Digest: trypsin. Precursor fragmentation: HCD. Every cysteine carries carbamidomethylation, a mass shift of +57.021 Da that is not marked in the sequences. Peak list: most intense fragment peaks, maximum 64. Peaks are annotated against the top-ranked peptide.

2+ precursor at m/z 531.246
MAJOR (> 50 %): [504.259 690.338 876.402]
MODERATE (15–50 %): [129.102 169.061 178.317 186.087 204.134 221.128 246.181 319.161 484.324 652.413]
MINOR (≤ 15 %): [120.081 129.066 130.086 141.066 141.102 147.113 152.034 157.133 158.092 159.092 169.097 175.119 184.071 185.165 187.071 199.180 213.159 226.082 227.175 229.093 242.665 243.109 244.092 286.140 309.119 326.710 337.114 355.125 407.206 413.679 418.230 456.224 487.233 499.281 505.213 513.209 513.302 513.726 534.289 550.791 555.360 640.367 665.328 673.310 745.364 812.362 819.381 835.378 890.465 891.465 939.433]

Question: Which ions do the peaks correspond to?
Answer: y1 at 175.119; y3 at 407.206; y4 at 504.259; y5 at 690.338; y6 at 819.381; y7 at 876.402; b2 at 186.087; b3 at 243.109; y4-NH3 at 487.233; y5-NH3 at 673.310; b2-NH3 at 169.061; b3-NH3 at 226.082; b4-NH3 at 355.125; a2 at 158.092; int(GE) at 187.071; imm W at 159.092

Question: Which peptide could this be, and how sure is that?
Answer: GQGEWPTMR
Probability correct: 99%
Next best: none found

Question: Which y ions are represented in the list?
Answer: y1, y3, y4, y5, y6 and y7.

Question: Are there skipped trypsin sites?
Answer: None present.

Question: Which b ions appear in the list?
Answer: b2 and b3.

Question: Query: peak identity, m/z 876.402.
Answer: At m/z 876.402: y7, corresponding to the last 7 residues (GEWPTMR), charge 1+.